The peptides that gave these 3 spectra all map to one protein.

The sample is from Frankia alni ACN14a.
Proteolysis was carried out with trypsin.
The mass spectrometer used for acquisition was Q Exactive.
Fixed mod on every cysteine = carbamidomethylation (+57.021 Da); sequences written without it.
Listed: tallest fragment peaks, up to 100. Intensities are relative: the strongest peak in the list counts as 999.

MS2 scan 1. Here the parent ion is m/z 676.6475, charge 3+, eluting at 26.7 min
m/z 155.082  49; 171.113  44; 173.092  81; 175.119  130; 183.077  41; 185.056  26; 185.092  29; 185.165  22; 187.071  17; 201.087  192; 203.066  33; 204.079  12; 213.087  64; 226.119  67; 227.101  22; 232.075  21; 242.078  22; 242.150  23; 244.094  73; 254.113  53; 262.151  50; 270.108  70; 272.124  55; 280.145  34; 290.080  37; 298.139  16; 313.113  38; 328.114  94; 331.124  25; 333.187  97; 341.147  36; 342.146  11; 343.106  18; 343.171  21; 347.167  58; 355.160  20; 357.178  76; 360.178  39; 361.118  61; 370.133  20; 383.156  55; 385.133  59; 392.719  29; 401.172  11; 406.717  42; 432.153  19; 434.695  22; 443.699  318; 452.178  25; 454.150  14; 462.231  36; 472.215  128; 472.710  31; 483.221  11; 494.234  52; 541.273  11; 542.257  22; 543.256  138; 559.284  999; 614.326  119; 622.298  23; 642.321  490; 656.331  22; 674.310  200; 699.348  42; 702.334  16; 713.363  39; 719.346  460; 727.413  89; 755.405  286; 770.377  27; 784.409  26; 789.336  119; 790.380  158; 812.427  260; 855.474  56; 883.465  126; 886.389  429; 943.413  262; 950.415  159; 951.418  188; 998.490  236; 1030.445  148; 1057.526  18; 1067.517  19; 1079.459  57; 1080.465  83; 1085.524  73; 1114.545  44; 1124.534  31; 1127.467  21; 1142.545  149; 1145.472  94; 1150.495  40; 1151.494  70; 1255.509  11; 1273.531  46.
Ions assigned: int. GP (155.082); int. AV (171.113); y1 (175.119); int. DS-H2O (185.056); int. PD-CO (185.092); int. AD (187.071); int. DS (203.066); int. PD (213.087); int. PE (227.101); int. LGA (242.150); int. GAD (244.094); y2 (262.151); int. GPD (270.108); y5++ (280.145); int. PEA (298.139); int. PDD (328.114); int. GADS (331.124); y3 (333.187); b3 (343.171); int. LGAD (357.178); int. GPDD (385.133); b8++ (406.717); y8-H2O++ (434.695); y8++ (443.699); y4 (462.231); b4 (472.215); y5-H2O (541.273); y5-NH3 (542.257); b5 (543.256); y5 (559.284); a6 (614.326); b6 (642.321); y6 (674.310); a7 (727.413); b7 (755.405); y7 (789.336); b8 (812.427); a9 (855.474); b9 (883.465); y8 (886.389); y9 (943.413); b10 (998.490); y10 (1030.445); a11 (1057.526); b11-H2O (1067.517); b11 (1085.524); a12 (1114.545); b12-H2O (1124.534); y11-H2O (1127.467); b12 (1142.545); y11 (1145.472); y13-H2O (1255.509); y13 (1273.531)
Proposed sequence: ARDEAVLGADSGPDDPEASR (99%)
Probable second peptide in the scan: EAAECAPQFGDR (2+), giving b2 (201.087); b3 (272.124); y3 (347.167); y4 (494.234); y5 (622.298); y6 (719.346); y7 (790.380); y8 (950.415); y9 (1079.459); y10 (1150.495)

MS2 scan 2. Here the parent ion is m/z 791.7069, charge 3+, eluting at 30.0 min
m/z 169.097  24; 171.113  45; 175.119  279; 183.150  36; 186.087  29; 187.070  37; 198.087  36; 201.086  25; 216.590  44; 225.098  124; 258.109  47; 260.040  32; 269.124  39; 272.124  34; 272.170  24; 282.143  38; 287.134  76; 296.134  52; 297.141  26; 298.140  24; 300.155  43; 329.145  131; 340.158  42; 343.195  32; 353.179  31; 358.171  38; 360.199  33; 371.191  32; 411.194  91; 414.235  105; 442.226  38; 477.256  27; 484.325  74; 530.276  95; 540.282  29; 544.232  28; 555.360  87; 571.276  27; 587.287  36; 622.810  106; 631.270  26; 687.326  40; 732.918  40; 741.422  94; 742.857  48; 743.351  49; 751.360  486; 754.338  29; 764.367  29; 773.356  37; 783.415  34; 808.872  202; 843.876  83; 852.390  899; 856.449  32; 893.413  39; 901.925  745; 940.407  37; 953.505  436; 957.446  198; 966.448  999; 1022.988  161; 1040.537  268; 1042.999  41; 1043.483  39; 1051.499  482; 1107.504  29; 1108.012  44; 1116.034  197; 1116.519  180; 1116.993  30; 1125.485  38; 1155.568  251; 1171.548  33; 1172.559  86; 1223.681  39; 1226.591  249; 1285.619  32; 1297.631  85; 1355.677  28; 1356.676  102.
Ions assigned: int. GL (171.113); y1 (175.119); int. AN (186.087); int. EG (187.070); int. AE (201.086); int. QE (258.109); b3 (272.124); int. EGL-H2O (282.143); y2-NH3 (287.134); int. EGL (300.155); b4 (329.145); int. AEGL (371.191); a5 (414.235); b5 (442.226); y4 (540.282); b6 (571.276); y9++ (587.287); y10++ (622.810); y11++ (687.326); y12++ (751.360); y13++ (808.872); y14++ (852.390); y15-NH3++ (893.413); y15++ (901.925); y16-H2O++ (957.446); y16++ (966.448); y17++ (1022.988); y18++ (1051.499); y19-NH3++ (1107.504); y19-NH3++ 13C (1108.012); y9-H2O (1155.568); y10-H2O (1226.591)
Proposed sequence: AAEGLEVSDQEAANYREHVER (99%)

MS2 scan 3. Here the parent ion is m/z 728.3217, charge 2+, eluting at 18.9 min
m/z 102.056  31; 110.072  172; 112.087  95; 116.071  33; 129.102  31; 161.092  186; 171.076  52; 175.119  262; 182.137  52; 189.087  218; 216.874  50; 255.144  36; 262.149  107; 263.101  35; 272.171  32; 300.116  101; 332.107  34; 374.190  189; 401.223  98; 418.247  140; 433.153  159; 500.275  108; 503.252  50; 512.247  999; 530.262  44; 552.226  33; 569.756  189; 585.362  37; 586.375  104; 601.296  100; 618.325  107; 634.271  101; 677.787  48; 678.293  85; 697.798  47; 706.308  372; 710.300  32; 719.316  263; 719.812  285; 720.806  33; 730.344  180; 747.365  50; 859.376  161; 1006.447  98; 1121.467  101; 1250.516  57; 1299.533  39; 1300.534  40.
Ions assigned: immonium R-NH3 (112.087); a2 (161.092); b2-H2O (171.076); y1 (175.119); b2 (189.087); y2 (262.149); int. DF (263.101); b3-H2O (300.116); int. SED (332.107); y6++ (374.190); y3-NH3 (401.223); y3 (418.247); b4 (433.153); y8++ (512.247); y4-NH3 (530.262); y9++ (569.756); y5-NH3 (601.296); y5 (618.325); y10++ (634.271); y11++ (677.787); parent-H2O++ (719.316); parent-NH3++ (719.812); y6-NH3 (730.344); y6 (747.365); y7-NH3 (859.376); y8-NH3 (1006.447); y9-NH3 (1121.467); y10-NH3 (1250.516)
Proposed sequence: TSEDFEEAERSR (99%)

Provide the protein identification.
Uncharacterized protein (FRAAL6742, Q0RB23).

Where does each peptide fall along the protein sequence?
TSEDFEEAERSR (17-28), ARDEAVLGADSGPDDPEASR (29-48), AAEGLEVSDQEAANYREHVER (49-69).

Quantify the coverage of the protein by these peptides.
They account for 53 of the protein's 81 residues (65%).